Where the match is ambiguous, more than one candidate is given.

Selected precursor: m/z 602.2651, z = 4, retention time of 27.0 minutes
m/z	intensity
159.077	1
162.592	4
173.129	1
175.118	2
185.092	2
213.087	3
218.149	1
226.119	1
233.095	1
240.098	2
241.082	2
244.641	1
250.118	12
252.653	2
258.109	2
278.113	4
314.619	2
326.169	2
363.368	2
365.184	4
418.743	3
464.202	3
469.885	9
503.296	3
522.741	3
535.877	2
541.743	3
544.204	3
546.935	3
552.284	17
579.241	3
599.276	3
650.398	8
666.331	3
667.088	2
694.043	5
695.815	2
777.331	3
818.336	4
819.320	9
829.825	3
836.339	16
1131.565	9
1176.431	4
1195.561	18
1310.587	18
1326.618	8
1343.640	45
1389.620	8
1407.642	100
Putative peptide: NYTAEQEYPDLSQHNNHM(ox)AK
ID confidence: very likely
Other possibilities: none
Elemental formula: C101H148N30O37S; Calculated mass: 2405.0342 Da; Mass error: -1.2 ppm; Matched intensity: 80%; Peptide ends: one end was not made by the enzyme
Interpreted peaks: {"185.092": "internal PD-CO", "213.087": "internal PD", "218.149": "y2", "240.098": "internal EQ-H2O", "250.118": "a2", "258.109": "internal EQ", "278.113": "b2", "326.169": "internal PDL", "365.184": "y3", "469.885": "y12 3+", "541.743": "y9 2+", "552.284": "y5-CH4SO", "579.241": "b5", "666.331": "y6-CH4SO", "695.815": "y12-NH3 2+", "818.336": "b7-H2O", "819.320": "b7-NH3", "836.339": "b7", "1131.565": "y10-CH4SO", "1195.561": "y10", "1310.587": "y11", "1343.640": "y12-CH4SO", "1389.620": "y12-H2O", "1407.642": "y12"}

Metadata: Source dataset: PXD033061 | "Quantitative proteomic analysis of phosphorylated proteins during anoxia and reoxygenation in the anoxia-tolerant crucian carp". Biological source: Carassius carassius. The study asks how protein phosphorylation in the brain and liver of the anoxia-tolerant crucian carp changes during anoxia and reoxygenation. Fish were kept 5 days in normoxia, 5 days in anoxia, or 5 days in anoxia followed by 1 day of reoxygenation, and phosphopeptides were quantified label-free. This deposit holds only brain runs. Recorded for this sample: material: brain; extract: phosphopeptides (TiO2 enrichment). Cleavage enzyme: trypsin. These spectra were measured on Q Exactive.